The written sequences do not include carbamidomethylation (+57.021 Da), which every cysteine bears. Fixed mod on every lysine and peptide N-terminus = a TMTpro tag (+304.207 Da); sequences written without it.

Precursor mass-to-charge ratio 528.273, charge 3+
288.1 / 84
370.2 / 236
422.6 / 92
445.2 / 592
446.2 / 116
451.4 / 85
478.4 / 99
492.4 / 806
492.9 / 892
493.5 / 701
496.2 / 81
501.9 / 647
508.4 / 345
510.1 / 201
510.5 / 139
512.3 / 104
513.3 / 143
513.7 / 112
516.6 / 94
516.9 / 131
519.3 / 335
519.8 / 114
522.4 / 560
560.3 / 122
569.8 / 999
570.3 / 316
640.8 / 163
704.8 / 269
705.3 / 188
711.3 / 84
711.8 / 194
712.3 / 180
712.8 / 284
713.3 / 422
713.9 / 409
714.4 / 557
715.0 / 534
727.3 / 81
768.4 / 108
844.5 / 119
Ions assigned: 445.2 [y(4)], 560.3 [y(5) +D], 844.5 [y(7) +FH], 422.6 [y(7)++], 370.2 [b(3)++ +YRD], 512.3 [b(5)++ +FH], 569.8 [b(6)++ +D], 640.8 [b(8)++ +AA], 704.8 [b(9)++ +Q], 711.3 [a(3)], 522.4 [precursor-H2O+++], 446.2 [y(4) 13C]
Ranking:
* YRDFHDAAQR - 99%
Modifications: only the fixed ones; Elemental formula: C63[13C]7H104N20[15N]2O20; Share of listed intensity explained: 29%; Residues whose order the peaks leave open: Y1-D3, F4-H5

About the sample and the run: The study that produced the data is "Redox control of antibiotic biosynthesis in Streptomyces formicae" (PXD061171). The sample originates from Streptomyces formicae. Sample conditions: material: whole-cell biomass; medium: SFM agar; time: 5 days growth. Cleaved with trypsin. The fragmentation method was CID, and the measurements were made on Orbitrap Eclipse. The fragment scans are low resolution (about ±0.5 m/z).